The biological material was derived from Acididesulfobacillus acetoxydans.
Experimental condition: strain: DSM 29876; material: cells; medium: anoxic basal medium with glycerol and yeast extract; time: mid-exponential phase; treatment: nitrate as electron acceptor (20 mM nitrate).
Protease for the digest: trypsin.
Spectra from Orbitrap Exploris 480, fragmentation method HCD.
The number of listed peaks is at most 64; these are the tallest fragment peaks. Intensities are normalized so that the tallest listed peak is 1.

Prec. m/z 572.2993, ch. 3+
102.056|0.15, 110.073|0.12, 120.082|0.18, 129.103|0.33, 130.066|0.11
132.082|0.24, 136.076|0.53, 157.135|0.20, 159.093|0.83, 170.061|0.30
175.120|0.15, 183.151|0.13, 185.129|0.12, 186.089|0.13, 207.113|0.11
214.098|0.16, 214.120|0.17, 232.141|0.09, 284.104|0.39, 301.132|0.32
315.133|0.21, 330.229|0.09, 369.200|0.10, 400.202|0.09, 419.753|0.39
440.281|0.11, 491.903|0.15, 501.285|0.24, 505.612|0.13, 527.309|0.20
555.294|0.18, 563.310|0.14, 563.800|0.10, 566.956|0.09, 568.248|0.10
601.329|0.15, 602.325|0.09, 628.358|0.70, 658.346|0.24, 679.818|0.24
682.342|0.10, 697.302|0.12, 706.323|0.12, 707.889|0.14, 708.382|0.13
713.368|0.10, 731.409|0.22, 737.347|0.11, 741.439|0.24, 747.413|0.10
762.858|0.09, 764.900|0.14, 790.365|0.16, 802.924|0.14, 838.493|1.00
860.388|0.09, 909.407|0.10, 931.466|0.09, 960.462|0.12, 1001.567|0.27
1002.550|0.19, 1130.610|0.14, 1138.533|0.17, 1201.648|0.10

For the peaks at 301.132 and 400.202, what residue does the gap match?
Gap of 99.070 observed, consistent with residue mass 99.068 for valine (V).

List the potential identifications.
{"WNVNAEYPITSHRK": 0.99}

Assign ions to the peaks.
immonium E 102.056
immonium H 110.073
y1-H2O 129.103
immonium Y 136.076
immonium W 159.093
int(NA) 186.089
int(NV) 214.120
b2-NH3 284.104
b2 301.132
int(NAE) 315.133
b3 400.202
y7++ 419.753
y3 440.281
y8++ 501.285
y4 527.309
b5-NH3 568.248
y10++ 601.329
y5 628.358
y11++ 658.346
b6-NH3 697.302
y12++ 707.889
y6 741.439
y13++ 764.900
y7 838.493
y8 1001.567
y9 1130.610
y10 1201.648

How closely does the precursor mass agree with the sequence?
Error +10.1 ppm vs. calculated m/z 572.2935.

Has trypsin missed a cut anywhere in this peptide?
After R13; 1 in total.

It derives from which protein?
Methionine biosynthesis MetW (DEACI_0197, A0A8S0WVG6), residues 60 to 73.

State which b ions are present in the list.
b2 and b3.